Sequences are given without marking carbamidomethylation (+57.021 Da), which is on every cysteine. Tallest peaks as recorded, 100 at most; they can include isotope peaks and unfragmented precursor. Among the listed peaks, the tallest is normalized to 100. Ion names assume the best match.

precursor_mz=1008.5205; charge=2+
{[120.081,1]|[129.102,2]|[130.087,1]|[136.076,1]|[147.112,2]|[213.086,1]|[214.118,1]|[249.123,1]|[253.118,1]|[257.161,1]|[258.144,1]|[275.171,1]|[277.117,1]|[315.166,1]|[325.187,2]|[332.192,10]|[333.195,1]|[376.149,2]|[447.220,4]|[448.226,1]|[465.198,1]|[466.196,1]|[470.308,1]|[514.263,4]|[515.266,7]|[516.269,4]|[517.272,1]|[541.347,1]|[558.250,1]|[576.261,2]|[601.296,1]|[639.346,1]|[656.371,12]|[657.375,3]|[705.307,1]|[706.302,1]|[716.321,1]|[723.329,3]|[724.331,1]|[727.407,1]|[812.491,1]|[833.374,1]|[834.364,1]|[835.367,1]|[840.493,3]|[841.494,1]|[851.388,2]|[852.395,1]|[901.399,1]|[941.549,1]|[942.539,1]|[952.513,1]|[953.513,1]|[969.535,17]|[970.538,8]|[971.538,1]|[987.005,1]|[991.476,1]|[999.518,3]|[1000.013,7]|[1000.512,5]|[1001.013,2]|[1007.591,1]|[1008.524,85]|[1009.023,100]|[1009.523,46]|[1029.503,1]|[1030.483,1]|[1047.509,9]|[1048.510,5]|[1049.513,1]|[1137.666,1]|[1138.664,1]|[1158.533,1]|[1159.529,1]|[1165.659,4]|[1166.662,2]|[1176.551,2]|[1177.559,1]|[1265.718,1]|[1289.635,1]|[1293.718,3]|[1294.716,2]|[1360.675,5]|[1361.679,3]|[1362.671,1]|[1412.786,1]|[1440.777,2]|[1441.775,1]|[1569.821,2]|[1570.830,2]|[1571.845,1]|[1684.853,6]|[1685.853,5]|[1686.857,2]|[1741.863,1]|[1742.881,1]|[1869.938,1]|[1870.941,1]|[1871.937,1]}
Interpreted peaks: y1 +K 147.112 | y2 +Q 275.171 | y3 +G 332.192 | y4 +D 447.220 | y5 +E 576.261 | y6 +F 723.329 | y7 +Q 851.388 | y9 +PV 1047.509 | y10 +E 1176.551 | y11 +L 1289.635 | y12 +A 1360.675 | b4 470.308 | b5 +A 541.347 | b6 +D 656.371 | b7 +A 727.407 | b8 +L 840.493 | b9 +E 969.535 | b11 +PV 1165.659 | b12 +Q 1293.718 | b13 +F 1440.777 | b14 +E 1569.821 | b15 +D 1684.853 | b16 +G 1741.863 | b17 +Q 1869.938 | y1-H2O 129.102 | y1-NH3 130.087 | y2-H2O 257.161 | y2-NH3 258.144 | y3-NH3 315.166 | y5-H2O 558.250 | y7-H2O 833.374 | y7-NH3 834.364 | y9-H2O 1029.503 | y9-NH3 1030.483 | y10-H2O 1158.533 | y10-NH3 1159.529 | b6-NH3 639.346 | b9-NH3 952.513 | a11 1137.666 | a12 1265.718 | a13 1412.786 | precursor-H2O++ 999.518 | precursor-NH3++ 1000.013 | precursor++ 1008.524 | internal FE-CO 249.123 | internal FE 277.117 | internal PVQ 325.187 | internal PVQFE 601.296 | internal PVQFED 716.321 | immonium F 120.081 | y3 isotope 333.195 | y4 isotope 448.226 | b6 isotope 657.375 | y6 isotope 724.331 | y7-NH3 isotope 835.367 | b8 isotope 841.494 | y7 isotope 852.395 | b9-NH3 isotope 953.513 | b9 isotope 970.538 | b9 2nd isotope 971.538 | precursor-NH3++ isotope 1000.512 | precursor-NH3++ 2nd isotope 1001.013 | precursor++ isotope 1009.023 | precursor++ 2nd isotope 1009.523 | y9 isotope 1048.510 | y9 2nd isotope 1049.513 | a11 isotope 1138.664 | b11 isotope 1166.662 | y10 isotope 1177.559 | b12 isotope 1294.716 | y12 isotope 1361.679 | y12 2nd isotope 1362.671 | b13 isotope 1441.775 | b14 isotope 1570.830 | b14 2nd isotope 1571.845 | b15 isotope 1685.853 | b15 2nd isotope 1686.857 | b16 isotope 1742.881 | b17 isotope 1870.941 | b17 2nd isotope 1871.937
Proposed sequence: RLTVADALEPVQFEDGQK (confidence 0.99)
Modified residues: none; Theoretical neutral mass: 2015.0324 Da; Protein: cAMP-dependent protein kinase type I-alpha regulatory subunit (PRKAR1A, P10644); Residues: 264-281; Organism: Homo sapiens; Order not fixed by the main ion series: R1-V4, P10-V11

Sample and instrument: The material is from Homo sapiens. Note that fragmentation was by HCD.